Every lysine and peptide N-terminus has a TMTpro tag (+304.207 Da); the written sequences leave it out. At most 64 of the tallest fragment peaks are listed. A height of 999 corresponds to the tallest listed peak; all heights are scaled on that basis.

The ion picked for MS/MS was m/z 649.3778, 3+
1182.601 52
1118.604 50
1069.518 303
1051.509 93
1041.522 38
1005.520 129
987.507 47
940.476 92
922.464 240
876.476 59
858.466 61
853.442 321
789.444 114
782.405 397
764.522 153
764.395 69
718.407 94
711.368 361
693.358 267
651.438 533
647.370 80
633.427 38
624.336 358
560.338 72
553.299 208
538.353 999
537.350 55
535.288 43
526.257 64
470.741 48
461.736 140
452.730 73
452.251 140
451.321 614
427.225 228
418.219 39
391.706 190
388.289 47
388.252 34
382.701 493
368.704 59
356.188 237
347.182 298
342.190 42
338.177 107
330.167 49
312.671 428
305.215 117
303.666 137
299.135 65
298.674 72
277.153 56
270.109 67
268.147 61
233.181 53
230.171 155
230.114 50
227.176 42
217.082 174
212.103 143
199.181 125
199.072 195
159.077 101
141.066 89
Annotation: int. AS-H2O 141.07, int. AS 159.08, int. SE-H2O 199.07, int. LI-CO 199.18, int. ASA-H2O 212.10, int. SE 217.08, int. LI 227.18, int. ASA 230.11, whole tag 305.22, int. SEL 330.17, y1 451.32, b1 452.25, b2-H2O 535.29, y2 538.35, b2 553.30, b3-CH4SO 560.34, b3 624.34, y3-H2O 633.43, b4-CH4SO 647.37, y3 651.44, b4-H2O 693.36, b4 711.37, b5-CH4SO 718.41, b5-H2O 764.40, y4 764.52, b5 782.41, b6-CH4SO 789.44, b6 853.44, b7-CH4SO 876.48, b7-H2O 922.46, b7 940.48, b8-CH4SO 1005.52, a8 1041.52, b8-H2O 1051.51, b8 1069.52, b9-CH4SO 1118.60, b9 1182.60
Proposed peptide: M(ox)TASAASELILSK
Posterior probability: 99%
Elemental formula: C72[13C]14H150N16[15N]4O27S; Precursor error: +3.3 ppm; Bond coverage: 12 of 12; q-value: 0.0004; Order not fixed by the main ion series: none

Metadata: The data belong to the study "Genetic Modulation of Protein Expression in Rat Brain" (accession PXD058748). The sample material stems from Rattus norvegicus. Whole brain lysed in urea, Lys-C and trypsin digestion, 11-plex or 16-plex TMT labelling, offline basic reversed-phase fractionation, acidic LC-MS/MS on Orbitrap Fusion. Sample details: material: whole brain. The digest was prepared with trypsin. For these measurements the instrument was Orbitrap Fusion and fragmentation was done by HCD.